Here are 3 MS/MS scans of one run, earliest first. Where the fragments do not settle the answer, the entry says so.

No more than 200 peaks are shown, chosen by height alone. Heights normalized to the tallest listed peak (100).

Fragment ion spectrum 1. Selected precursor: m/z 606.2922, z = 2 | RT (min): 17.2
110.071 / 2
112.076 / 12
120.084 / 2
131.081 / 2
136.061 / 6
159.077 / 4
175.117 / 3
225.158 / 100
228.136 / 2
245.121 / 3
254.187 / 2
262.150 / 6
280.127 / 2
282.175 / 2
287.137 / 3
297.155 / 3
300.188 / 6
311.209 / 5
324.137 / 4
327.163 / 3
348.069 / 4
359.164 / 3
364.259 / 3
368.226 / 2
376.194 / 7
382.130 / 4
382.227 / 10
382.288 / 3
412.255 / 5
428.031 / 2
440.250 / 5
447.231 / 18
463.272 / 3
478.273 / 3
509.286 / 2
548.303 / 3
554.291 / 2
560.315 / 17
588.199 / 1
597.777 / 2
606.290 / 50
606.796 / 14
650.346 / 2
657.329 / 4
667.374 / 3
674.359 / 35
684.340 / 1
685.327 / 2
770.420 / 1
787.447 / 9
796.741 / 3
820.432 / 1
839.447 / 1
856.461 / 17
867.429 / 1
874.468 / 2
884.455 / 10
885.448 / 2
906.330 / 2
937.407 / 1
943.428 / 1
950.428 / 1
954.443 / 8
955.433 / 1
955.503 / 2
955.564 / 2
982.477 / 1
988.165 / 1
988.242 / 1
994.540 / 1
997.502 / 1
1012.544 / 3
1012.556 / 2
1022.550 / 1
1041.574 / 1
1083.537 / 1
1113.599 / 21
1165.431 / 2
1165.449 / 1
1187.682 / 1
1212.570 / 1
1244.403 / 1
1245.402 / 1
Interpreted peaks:
- a2, 131.081
- b2, 159.077
- y1, 175.117
- y2-NH3, 245.121
- y2, 262.150
- b4-H3PO4, 327.163
- y3-NH3, 359.164
- y3, 376.194
- int(LNLA), 412.255
- b5-H3PO4, 440.250
- y4, 447.231
- y9-H3PO4²⁺, 478.273
- b6-H3PO4, 554.291
- y5, 560.315
- prec-NH3²⁺, 597.777
- prec²⁺, 606.290
- prec²⁺ 13C, 606.796
- y6-NH3, 657.329
- b7-H3PO4, 667.374
- y6, 674.359
- y7-NH3, 770.420
- y7, 787.447
- y8-H3PO4, 856.461
- y8-NH3, 937.407
- b9, 950.428
- y8, 954.443
- y10-H3PO4, 1012.556
Proposed sequence: TGVS(ph)LNLANSR
Probability: 99%
Chemical formula: C46H83N16O20P
Precursor mass error: -0.7 ppm
Explained intensity: 47%

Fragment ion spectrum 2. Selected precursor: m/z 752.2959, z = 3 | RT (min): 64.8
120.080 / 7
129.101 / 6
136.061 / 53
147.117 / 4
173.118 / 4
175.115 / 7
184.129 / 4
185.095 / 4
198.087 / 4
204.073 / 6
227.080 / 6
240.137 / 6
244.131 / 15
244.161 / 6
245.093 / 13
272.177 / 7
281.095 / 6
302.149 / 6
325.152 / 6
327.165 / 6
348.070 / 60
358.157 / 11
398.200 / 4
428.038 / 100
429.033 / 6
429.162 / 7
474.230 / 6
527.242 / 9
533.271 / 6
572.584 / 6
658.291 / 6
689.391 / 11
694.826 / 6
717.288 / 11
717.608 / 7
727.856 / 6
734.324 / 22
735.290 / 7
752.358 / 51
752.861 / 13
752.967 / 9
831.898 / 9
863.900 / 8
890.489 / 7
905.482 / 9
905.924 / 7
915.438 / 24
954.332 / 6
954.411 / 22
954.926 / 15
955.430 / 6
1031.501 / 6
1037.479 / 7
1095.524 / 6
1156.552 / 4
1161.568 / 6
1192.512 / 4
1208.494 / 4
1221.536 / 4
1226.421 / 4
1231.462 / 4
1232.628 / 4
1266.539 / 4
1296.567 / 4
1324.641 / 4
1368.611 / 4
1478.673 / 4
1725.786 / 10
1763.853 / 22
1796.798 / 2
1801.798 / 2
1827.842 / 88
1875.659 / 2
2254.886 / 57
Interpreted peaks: no ion series assigned
Proposed sequence: unidentified

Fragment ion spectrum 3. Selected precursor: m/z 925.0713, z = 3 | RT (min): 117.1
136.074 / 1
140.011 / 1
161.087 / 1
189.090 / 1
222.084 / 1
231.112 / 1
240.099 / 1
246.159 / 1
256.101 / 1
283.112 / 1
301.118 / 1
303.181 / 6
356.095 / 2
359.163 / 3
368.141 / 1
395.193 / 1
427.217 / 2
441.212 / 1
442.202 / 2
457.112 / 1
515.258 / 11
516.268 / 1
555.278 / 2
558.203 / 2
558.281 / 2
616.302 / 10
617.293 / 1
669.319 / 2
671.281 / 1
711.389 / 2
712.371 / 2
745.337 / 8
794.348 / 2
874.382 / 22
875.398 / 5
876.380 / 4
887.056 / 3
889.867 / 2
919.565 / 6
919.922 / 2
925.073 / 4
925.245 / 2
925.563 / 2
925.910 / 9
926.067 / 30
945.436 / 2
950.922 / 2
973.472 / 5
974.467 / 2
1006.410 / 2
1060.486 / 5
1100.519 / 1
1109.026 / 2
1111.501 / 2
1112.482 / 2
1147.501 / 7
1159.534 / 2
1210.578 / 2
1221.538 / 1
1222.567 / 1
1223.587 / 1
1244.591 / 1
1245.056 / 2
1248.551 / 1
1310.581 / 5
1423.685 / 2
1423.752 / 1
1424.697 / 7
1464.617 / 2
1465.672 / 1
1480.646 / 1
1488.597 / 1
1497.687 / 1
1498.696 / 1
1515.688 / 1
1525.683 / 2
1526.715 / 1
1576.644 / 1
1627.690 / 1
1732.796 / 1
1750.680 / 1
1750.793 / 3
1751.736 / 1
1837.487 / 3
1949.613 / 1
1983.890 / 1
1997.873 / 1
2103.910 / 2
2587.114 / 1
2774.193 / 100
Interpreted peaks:
- imm. Y, 136.074
- b2, 189.090
- y2, 246.159
- y3, 303.181
- int(PQSQ), 441.212
- y5, 515.258
- y6, 616.302
- y7, 745.337
- y8, 874.382
- prec³⁺, 925.073
- y9, 973.472
- y9 13C, 974.467
- b18-NH3²⁺, 1006.410
- y10, 1060.486
- y11, 1147.501
- y12, 1310.581
- y14, 1525.683
- y16-H2O, 1732.796
- y16, 1750.793
- y18-H2O, 1997.873
Proposed sequence: TSS(ph)TTLSQHPQSQYSSVEETPDGAR
Probability: 25%
Runners-up: TSSTTLS(ph)QHPQSQYSSVEETPDGAR (20%); TSSTT(ph)LSQHPQSQYSSVEETPDGAR (20%); TSST(ph)TLSQHPQSQYSSVEETPDGAR (20%)

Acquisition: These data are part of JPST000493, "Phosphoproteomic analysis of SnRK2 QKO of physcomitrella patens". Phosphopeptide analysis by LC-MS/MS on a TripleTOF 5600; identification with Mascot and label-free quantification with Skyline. Conditions of this sample: organism: Physcomitrella patens. The sample was digested using trypsin. Instrument used: TripleTOF 5600.